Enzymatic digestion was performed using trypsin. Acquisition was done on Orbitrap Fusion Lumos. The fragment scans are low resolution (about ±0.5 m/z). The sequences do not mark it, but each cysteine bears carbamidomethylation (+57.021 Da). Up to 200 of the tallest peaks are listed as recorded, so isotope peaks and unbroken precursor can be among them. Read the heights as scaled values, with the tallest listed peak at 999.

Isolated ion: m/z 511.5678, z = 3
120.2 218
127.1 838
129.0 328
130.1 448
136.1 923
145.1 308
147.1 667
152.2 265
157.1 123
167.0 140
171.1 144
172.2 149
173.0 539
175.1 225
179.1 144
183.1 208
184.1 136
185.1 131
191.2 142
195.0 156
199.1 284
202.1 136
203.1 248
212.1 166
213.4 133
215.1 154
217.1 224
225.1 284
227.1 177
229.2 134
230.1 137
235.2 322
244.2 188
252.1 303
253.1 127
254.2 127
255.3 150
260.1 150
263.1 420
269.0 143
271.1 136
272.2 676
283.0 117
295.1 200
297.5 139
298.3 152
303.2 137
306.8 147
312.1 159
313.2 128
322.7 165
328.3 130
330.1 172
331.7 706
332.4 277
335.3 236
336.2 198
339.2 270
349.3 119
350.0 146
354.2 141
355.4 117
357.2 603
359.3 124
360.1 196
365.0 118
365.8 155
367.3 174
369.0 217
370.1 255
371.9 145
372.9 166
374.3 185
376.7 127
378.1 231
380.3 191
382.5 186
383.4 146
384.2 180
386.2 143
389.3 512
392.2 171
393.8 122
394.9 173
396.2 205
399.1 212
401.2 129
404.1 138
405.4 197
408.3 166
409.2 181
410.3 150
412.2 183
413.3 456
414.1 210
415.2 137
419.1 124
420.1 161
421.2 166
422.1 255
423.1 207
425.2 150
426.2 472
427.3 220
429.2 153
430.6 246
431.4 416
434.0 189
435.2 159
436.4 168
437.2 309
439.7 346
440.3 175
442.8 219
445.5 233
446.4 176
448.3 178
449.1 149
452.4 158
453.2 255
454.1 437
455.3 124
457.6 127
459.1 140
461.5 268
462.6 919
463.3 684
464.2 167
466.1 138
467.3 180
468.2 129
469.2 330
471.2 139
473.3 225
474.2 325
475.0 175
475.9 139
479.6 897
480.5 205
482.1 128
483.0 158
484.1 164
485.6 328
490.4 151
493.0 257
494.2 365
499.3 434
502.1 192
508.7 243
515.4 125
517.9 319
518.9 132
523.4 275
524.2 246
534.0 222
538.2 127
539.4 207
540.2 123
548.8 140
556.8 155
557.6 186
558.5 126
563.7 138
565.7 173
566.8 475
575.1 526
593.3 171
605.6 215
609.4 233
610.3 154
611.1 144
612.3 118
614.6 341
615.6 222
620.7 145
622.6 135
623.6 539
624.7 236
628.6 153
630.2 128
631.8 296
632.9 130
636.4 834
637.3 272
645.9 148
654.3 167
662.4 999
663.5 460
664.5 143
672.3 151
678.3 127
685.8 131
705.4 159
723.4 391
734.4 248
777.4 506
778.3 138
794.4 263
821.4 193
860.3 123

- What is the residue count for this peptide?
  Its length is 14 residues.

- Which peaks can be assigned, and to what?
  - y1, 147.1
- y2, 260.1
- y3, 357.2
- y6, 734.4
- y7, 821.4
- y10²⁺, 566.8
- b2, 173.0
- b4, 401.2
- y4-H3PO4, 426.2
- y6-H3PO4, 636.4
- a2, 145.1
- b6 or y11-H3PO4²⁺, 575.1

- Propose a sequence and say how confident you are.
  GDNNSSHSPIS(+79.97)PLK
Confidence in the match: 99%
Not ruled out: none

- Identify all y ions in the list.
  y1, y2, y3, y6, y7 and y10.

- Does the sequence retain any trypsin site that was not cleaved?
  The peptide contains none.

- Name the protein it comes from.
  Protein SGT1 (SGT1, Q08446), residues 161 to 174.

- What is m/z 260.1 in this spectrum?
  m/z 260.1 corresponds to y2, i.e. the last 2 residues (LK), charge 1+.